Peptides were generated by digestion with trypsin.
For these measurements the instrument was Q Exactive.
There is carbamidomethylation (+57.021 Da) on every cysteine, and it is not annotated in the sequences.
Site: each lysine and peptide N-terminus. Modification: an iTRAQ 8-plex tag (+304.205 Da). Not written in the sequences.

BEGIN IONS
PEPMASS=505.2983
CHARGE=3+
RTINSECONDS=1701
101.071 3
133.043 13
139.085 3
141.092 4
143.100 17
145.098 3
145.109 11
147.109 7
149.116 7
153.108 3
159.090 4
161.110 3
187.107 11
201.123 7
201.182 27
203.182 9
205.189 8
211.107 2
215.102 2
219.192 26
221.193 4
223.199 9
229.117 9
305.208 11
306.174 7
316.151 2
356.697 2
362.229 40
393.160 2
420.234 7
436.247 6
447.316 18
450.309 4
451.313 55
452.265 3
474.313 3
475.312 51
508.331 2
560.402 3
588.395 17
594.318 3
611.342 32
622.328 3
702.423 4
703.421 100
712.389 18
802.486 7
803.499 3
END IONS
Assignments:
mz,ion
703.42,b4
451.31,y1
475.31,b2
362.23,b1
611.34,y2
712.39,y3
447.32,a2
588.40,b3
133.04,C(cam) immonium
305.21,cleaved tag
187.11,DV-CO internal
229.12,LD internal
306.17,y2++
802.49,b5
201.12,VT internal
594.32,y2-NH3
560.40,a3
356.70,y3++
215.10,DV internal
Top candidate: GLLDVTCK - 0.99
Modifications: only the fixed ones; Observed mass: 1512.873 Da